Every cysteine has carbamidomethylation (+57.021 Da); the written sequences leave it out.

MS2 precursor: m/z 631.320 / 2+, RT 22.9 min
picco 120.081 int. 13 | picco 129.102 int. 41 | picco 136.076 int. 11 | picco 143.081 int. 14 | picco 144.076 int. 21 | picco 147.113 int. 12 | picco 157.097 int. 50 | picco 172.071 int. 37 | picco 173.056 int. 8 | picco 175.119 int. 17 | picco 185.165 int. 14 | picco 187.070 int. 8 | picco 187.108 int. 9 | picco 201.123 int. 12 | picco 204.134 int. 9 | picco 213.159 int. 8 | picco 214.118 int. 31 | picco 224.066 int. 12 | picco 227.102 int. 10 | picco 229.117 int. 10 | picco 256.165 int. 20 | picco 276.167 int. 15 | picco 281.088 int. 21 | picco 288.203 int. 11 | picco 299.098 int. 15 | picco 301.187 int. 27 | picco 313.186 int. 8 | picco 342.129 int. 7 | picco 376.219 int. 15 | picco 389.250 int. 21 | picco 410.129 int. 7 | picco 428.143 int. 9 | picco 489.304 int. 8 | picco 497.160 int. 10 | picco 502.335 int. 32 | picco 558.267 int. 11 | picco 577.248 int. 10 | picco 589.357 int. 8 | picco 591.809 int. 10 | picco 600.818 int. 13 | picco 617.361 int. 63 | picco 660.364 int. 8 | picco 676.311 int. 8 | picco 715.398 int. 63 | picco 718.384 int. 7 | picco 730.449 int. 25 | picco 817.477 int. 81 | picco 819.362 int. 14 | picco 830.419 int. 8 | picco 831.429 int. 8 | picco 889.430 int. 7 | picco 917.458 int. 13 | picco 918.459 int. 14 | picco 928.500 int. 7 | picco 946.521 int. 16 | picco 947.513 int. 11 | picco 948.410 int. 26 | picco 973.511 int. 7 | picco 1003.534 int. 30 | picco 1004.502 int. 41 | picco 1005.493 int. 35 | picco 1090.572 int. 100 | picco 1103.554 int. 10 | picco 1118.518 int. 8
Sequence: (+43.01)-QSGESIDIITR
Certainty: 0.99
Mods: carbamylation on the N-terminus
Chemical formula: C51H88N16O21
Calculated monoisotopic mass: 1260.6310 Da
Intensity explained: 39%
Cleavages seen: 10 of 10
Species: Homo sapiens
Precursor neutral mass: 1260.625 Da
Order taken from the database: none
Fragment matches: a(1) = 144.076; b(1) = 172.071; y(1) = 175.119; y(2) = 276.167; b(3)-17 = 299.098; y(3) = 389.250; b(4)-17 = 428.143; y(4) = 502.335; y(5) = 617.361; y(6) = 730.449; y(7) = 817.477; y(8) = 946.521; y(9) = 1003.534; y(10) = 1090.572

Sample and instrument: Sample species: Homo sapiens. Experimental condition: run type: fraction series; strain: HEK293; material: cells; fraction: 03. The protease used was trypsin. Precursors were fragmented using HCD.